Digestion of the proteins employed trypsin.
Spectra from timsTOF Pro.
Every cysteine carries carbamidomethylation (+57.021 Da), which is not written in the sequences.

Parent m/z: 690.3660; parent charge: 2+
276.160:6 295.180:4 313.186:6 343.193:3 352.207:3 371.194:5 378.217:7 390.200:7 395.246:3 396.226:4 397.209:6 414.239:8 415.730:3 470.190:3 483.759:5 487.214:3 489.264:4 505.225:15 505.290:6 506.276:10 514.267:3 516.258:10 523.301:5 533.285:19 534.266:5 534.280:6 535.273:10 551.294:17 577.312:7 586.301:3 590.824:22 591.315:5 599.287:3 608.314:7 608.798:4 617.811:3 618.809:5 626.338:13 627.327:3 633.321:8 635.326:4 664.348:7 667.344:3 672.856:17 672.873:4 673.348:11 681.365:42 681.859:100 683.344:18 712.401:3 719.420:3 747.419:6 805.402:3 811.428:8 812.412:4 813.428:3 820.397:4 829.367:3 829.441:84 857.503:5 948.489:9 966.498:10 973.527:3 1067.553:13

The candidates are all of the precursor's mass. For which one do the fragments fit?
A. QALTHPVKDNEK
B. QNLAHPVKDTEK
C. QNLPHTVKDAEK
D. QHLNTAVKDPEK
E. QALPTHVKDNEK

Candidate A. b and y ions matched: 15 for A, 2 for B, 2 for C, 2 for D and 10 for E.

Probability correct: 0.99
Ion assignments:
ion	m/z
y2+	276.160
b3-H2O+	295.180
b3+	313.186
y3+	390.200
b4-H2O+	396.226
b4-NH3+	397.209
b4+	414.239
y8++	483.759
y4-H2O+	487.214
y4+	505.225
a5+	523.301
b5-H2O+	533.285
b5-NH3+	534.266
y9++	534.280
b5+	551.294
y10++	590.824
b11-H2O++	608.314
b11-NH3++	608.798
y11++	626.338
y5+	633.321
precursor-H2O++	681.365
precursor-NH3++	681.859
a7+	719.420
b7+	747.419
y7-H2O+	811.428
y7-NH3+	812.412
y7+	829.441
b8-H2O+	857.503
y8-H2O+	948.489
y8+	966.498
b9-NH3+	973.527
y9+	1067.553